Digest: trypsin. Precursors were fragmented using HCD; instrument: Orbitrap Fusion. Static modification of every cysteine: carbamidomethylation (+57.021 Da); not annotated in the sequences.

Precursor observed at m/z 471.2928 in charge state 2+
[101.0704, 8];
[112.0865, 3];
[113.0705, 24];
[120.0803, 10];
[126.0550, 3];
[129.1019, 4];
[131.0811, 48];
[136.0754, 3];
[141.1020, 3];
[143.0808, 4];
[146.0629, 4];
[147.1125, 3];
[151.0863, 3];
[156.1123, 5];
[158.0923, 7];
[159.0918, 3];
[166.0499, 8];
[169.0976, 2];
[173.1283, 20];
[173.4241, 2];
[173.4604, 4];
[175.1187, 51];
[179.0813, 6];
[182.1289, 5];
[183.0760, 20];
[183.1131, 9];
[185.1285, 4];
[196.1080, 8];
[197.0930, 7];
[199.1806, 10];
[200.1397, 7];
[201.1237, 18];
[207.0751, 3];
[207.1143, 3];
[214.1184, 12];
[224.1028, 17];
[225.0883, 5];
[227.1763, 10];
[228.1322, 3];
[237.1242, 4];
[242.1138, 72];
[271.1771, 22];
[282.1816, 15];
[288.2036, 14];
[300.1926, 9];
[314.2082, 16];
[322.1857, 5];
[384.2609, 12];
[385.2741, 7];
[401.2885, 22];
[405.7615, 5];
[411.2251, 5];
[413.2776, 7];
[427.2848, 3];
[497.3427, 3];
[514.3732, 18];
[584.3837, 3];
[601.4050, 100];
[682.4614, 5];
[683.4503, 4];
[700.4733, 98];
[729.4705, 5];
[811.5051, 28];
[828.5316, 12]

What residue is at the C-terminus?
That is arginine (R).

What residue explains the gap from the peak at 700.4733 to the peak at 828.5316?
The match is glutamine (Q): gap 128.0583, residue mass 128.0586.

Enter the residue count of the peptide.
A total of 8 residues.

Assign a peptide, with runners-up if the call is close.
(+42.01)-AQVSLLIR
Match confidence: strong
Not ruled out: n/a

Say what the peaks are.
ion	m/z
y1 +R	175.12
y2 +I	288.20
y3 +L	401.29
y4 +L	514.37
y5 +S	601.41
y6 +V	700.47
y7 +Q	828.53
b2 +(+42.01)-AQ	242.11
y1-NH3	158.09
y2-NH3	271.18
y3-NH3	384.26
y4-NH3	497.34
y5-NH3	584.38
y6-H2O	682.46
y6-NH3	683.45
y7-NH3	811.51
y7-H2O 2+	405.76
b2-H2O	224.10
b2-NH3	225.09
a2	214.12
internal SL-CO	173.13
internal SL-H2O	183.11
internal LL-CO	199.18
internal SL	201.12
internal LL	227.18
internal VSL-H2O	282.18
internal VSL	300.19
internal SLL	314.21
internal VSLL	413.28
immonium Q	101.07
immonium R-NH3	112.09

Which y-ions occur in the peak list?
y1, y2, y3, y4, y5, y6 and y7.

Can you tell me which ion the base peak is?
The ion at m/z 601.4050 is y5, corresponding to the last 5 residues (SLLIR), charge 1+.